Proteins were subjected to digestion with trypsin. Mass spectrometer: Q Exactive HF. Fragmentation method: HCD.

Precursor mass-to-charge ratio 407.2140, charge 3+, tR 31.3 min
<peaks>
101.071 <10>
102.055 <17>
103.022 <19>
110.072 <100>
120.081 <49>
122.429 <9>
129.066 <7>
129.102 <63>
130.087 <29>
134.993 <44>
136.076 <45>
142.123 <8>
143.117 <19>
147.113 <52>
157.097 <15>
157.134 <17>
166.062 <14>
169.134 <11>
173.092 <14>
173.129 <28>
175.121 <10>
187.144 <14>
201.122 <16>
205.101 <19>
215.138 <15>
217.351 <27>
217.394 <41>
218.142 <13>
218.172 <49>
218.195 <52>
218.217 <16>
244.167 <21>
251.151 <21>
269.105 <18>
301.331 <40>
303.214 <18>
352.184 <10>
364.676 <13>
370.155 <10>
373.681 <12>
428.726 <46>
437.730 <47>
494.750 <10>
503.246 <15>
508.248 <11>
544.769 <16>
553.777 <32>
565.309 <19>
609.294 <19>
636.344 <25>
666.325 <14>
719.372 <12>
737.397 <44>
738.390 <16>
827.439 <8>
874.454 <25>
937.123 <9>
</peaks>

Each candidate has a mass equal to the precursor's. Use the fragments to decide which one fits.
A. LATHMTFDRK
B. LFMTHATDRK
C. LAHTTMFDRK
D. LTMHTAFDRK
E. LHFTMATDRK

D fits best.

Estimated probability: 0.99
Identified fragments: 110.072 is imm. H | 129.102 is y1-H2O | 147.113 is y1 | 120.081 is imm. F | 437.730 is y7++ | 428.726 is y7-H2O++ | 737.397 is y6 | 553.777 is y9++ | 130.087 is y1-NH3 | 636.344 is y5 | 874.454 is y7 | 565.309 is y4 | 303.214 is y2 | 269.105 is int MH | 544.769 is y9-H2O++ | 503.246 is y8++ | 215.138 is b2 | 187.144 is a2 | 173.092 is int TA | 370.155 is int TMH